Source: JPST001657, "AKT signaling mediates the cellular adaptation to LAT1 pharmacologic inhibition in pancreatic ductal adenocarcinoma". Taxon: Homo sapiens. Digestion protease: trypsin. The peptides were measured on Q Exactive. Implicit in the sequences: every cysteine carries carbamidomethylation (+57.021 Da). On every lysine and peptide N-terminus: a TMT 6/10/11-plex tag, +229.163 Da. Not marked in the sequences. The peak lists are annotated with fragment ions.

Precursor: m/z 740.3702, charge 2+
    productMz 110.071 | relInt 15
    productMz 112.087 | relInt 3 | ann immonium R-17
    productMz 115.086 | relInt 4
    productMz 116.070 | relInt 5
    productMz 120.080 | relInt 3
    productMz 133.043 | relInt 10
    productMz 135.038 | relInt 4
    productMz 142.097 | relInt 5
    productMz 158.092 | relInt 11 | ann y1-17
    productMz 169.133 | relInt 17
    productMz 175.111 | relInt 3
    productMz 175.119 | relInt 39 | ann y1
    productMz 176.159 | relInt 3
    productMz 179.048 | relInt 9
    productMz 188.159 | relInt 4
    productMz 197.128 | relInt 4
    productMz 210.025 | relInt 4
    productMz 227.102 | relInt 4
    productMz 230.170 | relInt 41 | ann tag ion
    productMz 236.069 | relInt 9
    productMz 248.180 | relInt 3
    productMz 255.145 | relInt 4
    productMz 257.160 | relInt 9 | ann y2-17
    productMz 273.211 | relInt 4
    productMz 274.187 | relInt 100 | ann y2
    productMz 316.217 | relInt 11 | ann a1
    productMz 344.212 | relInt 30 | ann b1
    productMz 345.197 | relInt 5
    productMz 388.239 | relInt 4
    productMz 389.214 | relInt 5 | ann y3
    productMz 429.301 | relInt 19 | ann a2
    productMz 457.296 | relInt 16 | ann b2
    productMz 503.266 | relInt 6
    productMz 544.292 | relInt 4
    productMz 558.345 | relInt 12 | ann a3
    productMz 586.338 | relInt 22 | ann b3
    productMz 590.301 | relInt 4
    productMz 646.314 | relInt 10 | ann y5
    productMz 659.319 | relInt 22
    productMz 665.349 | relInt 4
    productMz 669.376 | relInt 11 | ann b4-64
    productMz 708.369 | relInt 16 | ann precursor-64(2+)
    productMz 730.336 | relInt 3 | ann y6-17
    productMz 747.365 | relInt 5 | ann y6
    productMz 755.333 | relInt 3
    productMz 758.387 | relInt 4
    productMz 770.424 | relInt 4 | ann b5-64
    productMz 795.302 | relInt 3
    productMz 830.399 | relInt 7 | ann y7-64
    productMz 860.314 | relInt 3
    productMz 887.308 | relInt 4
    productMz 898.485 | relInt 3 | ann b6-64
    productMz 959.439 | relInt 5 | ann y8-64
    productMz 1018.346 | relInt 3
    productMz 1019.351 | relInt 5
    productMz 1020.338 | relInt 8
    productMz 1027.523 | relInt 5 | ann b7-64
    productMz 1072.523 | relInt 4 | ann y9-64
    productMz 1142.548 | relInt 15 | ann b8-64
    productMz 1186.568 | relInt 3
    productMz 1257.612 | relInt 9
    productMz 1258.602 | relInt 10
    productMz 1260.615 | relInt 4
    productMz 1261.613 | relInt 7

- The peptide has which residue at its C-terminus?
  Arginine [R].

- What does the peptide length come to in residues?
  Number of residues: 10.

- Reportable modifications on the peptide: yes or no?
  Yes, namely oxidation on M4.

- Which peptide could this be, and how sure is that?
  NIEM(+15.99)TQEDVR, 0.99

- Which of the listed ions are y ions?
  y1, y2, y3, y5 and y6.

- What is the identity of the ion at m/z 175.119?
  m/z 175.119 is identified as y1, representing the last residue (R), charge 1+.

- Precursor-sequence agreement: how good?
  We calculate m/z 740.3692, so the error is +1.4 ppm.

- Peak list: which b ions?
  b1, b2 and b3.